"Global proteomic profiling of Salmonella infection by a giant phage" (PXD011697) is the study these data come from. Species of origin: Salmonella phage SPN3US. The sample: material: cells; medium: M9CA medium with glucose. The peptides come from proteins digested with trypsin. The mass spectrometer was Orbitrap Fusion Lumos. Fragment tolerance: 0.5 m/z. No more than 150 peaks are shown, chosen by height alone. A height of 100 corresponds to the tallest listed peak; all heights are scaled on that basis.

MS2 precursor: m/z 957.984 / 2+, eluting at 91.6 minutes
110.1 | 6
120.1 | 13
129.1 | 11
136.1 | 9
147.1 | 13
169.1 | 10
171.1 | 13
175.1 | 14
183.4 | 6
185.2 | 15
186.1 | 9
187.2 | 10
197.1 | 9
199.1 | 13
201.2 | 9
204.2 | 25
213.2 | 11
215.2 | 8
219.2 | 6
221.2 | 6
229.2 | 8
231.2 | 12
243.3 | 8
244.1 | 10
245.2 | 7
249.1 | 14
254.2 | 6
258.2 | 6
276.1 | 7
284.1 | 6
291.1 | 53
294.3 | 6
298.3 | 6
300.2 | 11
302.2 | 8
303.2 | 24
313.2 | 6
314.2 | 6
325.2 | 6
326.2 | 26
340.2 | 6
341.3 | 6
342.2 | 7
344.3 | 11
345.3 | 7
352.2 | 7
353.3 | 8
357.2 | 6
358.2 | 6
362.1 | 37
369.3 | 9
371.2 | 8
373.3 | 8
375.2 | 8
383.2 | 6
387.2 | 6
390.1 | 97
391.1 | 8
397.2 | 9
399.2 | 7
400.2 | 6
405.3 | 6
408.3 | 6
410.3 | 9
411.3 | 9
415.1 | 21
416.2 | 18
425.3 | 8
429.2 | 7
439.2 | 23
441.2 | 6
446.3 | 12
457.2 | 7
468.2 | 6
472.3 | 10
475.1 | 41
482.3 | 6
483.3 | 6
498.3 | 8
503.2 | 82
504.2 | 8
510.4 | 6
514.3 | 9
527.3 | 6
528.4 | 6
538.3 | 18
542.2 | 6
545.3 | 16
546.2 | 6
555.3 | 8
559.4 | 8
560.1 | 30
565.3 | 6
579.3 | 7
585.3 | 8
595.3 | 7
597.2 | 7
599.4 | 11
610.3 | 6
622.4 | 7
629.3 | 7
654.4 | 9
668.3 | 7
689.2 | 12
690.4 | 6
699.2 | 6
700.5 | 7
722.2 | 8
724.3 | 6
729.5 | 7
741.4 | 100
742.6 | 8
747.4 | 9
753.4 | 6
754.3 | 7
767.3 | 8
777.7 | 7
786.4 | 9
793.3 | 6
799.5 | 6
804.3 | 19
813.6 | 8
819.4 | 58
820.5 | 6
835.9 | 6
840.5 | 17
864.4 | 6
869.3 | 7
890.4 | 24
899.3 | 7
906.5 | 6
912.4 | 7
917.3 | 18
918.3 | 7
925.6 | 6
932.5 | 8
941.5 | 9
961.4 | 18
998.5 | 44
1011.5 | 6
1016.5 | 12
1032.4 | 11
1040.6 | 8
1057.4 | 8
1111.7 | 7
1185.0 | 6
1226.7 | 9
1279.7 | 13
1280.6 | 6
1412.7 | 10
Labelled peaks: y1 +K at 147.1; y2 +G at 204.2; y3 +V at 303.2; y4 +I at 416.2; y5 +E at 545.3; y7 +PV at 741.4; y8 +V at 840.5; y9 +T at 941.5; y10 +G at 998.5; y11 +L at 1111.7; y12 +D at 1226.7; y14 +GE at 1412.7; b2 +C[+39.9949]M[+15.9949] at 291.1; b3 +V at 390.1; b4 +I at 503.2; b5 +G at 560.1; b6 +E at 689.2; b7 +D at 804.3; b8 +L at 917.3; y1-H2O at 129.1; y4-NH3 at 399.2; y5-H2O at 527.3; b5-H2O at 542.2; b7-H2O at 786.4; b8-H2O at 899.3; b10-H2O at 1057.4; a3 at 362.1; a4 at 475.1; b3 iso1 at 391.1; b4 iso1 at 504.2; y5 iso1 at 546.2; b6 iso1 at 690.4; y7 iso1 at 742.6; b8 iso1 at 918.3
Candidate peptides:
- C[+39.9949]M[+15.9949]VIGEDLGTVPVEIVGK | 0.90
PTMs: cyclised carbamidomethylation on C1 and oxidation on M2
Calculated monoisotopic mass: 1913.9478 Da
Explained intensity: 43%
Bonds covered: 15 of 17
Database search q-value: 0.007
Precursor neutral mass: 1913.953 Da
Residues the ladder does not order: C1-M2, P12-V13